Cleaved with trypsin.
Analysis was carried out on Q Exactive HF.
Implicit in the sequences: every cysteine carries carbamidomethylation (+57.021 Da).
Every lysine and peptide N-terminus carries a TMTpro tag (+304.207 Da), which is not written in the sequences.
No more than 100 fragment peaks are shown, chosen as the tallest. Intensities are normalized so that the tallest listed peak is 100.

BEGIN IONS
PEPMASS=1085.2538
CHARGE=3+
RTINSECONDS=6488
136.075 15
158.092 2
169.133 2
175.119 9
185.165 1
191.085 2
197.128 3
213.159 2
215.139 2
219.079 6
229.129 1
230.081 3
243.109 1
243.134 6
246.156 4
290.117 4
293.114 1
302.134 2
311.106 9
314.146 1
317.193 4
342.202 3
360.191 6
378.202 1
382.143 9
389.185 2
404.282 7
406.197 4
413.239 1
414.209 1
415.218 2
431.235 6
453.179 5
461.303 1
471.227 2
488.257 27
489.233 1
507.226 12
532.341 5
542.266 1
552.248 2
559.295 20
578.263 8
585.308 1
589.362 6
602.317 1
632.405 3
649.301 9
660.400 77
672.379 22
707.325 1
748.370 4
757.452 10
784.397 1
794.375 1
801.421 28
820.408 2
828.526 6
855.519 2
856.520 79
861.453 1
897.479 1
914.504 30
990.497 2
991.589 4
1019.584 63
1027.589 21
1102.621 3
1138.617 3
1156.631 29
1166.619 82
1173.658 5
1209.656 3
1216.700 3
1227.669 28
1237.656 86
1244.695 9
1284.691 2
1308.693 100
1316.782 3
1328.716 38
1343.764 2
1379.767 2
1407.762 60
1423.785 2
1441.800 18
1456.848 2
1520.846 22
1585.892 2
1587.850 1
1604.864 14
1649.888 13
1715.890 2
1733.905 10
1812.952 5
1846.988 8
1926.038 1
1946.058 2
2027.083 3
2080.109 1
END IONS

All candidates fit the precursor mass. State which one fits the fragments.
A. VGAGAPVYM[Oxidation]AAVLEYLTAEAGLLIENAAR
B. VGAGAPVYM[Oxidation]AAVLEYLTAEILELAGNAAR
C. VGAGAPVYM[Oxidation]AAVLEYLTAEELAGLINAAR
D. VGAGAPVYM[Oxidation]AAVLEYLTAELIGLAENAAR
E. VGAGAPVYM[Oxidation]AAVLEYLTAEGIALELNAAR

VGAGAPVYM[Oxidation]AAVLEYLTAEILELAGNAAR (B).

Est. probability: 0.99
Ion assignments: imm. Y at 136.08 | y1-NH3 at 158.09 | internal PV-CO at 169.13 | y1 at 175.12 | internal VL-CO at 185.17 | internal M[Oxidation]A-CO at 191.09 | internal PV at 197.13 | internal VL at 213.16 | internal LT at 215.14 | internal M[Oxidation]A at 219.08 | y2-NH3 at 229.13 | internal AGN at 243.11 | internal LE at 243.13 | y2 at 246.16 | internal M[Oxidation]AA at 290.12 | internal EY at 293.11 | internal TAE at 302.13 | internal YM[Oxidation] at 311.11 | internal AGNA at 314.15 | y3 at 317.19 | internal VLE at 342.20 | internal PVY at 360.19 | internal YLT at 378.20 | internal YM[Oxidation]A at 382.14 | internal M[Oxidation]AAV at 389.19 | b1 at 404.28 | internal LEY at 406.20 | internal AVLE at 413.24 | y4-NH3 at 414.21 | internal LTAE at 415.22 | y4 at 431.24 | internal YM[Oxidation]AA at 453.18 | b2 at 461.30 | y5-NH3 at 471.23 | y5 at 488.26 | internal PVYM[Oxidation] at 507.23 | b3 at 532.34 | y6-NH3 at 542.27 | y6 at 559.30 | internal PVYM[Oxidation]A at 578.26 | b4 at 589.36 | a5 at 632.41 | internal PVYM[Oxidation]AA at 649.30 | b5 at 660.40 | y7 at 672.38 | b6 at 757.45 | y8-NH3 at 784.40 | y8 at 801.42 | a7 at 828.53 | b7 at 856.52 | y9-NH3 at 897.48 | y9 at 914.50 | a8 at 991.59 | b8 at 1019.58 | y10 at 1027.59 | b9-CH4SO at 1102.62 | y11-H2O at 1138.62 | y11 at 1156.63 | b9 at 1166.62 | b10-CH4SO at 1173.66 | y12-H2O at 1209.66 | y12 at 1227.67 | b10 at 1237.66 | b11-CH4SO at 1244.70 | b11 at 1308.69 | y13 at 1328.72 | b12-CH4SO at 1343.76 | a12 at 1379.77 | b12 at 1407.76 | y14-H2O at 1423.79 | y14 at 1441.80 | b13-CH4SO at 1456.85 | b13 at 1520.85 | b14-CH4SO at 1585.89 | y15-NH3 at 1587.85 | y15 at 1604.86 | b14 at 1649.89 | y16-H2O at 1715.89 | y16 at 1733.91 | b15 at 1812.95 | y17 at 1846.99 | b16 at 1926.04 | y18 at 1946.06 | b17 at 2027.08 | b18-H2O at 2080.11